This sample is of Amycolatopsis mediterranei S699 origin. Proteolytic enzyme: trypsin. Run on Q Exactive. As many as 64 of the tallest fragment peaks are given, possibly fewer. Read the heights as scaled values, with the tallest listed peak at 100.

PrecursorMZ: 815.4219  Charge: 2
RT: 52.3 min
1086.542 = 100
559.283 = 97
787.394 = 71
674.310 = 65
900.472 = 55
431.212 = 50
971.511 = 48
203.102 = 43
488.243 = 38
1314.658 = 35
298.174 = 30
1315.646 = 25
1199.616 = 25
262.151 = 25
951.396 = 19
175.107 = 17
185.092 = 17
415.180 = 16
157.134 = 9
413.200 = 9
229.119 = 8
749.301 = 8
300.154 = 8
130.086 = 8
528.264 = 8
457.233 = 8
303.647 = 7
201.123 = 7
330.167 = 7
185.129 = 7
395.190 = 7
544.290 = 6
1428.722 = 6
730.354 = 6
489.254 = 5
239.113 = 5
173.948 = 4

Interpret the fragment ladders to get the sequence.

The precursor's neutral mass is 1628.829 Da, given m/z 815.4219 and charge 2+.

Beginning at water plus a proton (19.018), read the y ions from the C-terminus:
y2 262.151: +243.133 = a gap that could be D + K, or R + S
y4 488.243: +226.092 = a gap that could be E + P
y5 559.283: +71.040 = A
y6 674.310: +115.027 = D
y7 787.394: +113.084 = L/I
y8 900.472: +113.078 = L/I
y9 971.511: +71.039 = A
y10 1086.542: +115.031 = D
y11 1199.616: +113.074 = L/I
y12 1314.658: +115.042 = D
Between the last y ion and the whole peptide (MH+): 315.18 = an unread stretch

b series, read from the N-terminus, beginning at a proton (1.007):
b2 203.102: +202.095 = a gap that could be A + M, or T + T
b4 431.212: +228.110 = a gap that could be D + L/I, or E + V, or M + P
b5 544.290: +113.078 = L/I
b? 730.354: +186.064 = a gap that could be W, or A + D, or E + G

Across the two ladders, b 203.102 to the complement of y 1314.658: 113.08 = L/I

Result: <202.095>LDLDALLDA<226.092><243.133>, incomplete where a mass is shown. L stands for leucine or isoleucine, which have the same mass.

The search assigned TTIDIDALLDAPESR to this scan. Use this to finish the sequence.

202.095 = TT (calculated 202.095)
226.092 = PE (calculated 226.095)
243.133 = SR (calculated 243.133)
The peptide's calculated mass is 1628.826 Da.

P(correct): 99%
Ion assignments:
157.134 internal-AL-CO
175.107 a_2
185.092 b_2-H2O
185.129 internal-AL
201.123 internal-ID-CO
203.102 b_2
229.119 internal-ID
262.151 y_2
298.174 b_3-H2O
300.154 internal-IDA
330.167 internal-TID
413.200 b_4-H2O
415.180 internal-DIDA
431.212 b_4
488.243 y_4
544.290 b_5
559.283 y_5
674.310 y_6
730.354 b_7
787.394 y_7
900.472 y_8
971.511 y_9
1086.542 y_10
1199.616 y_11
1314.658 y_12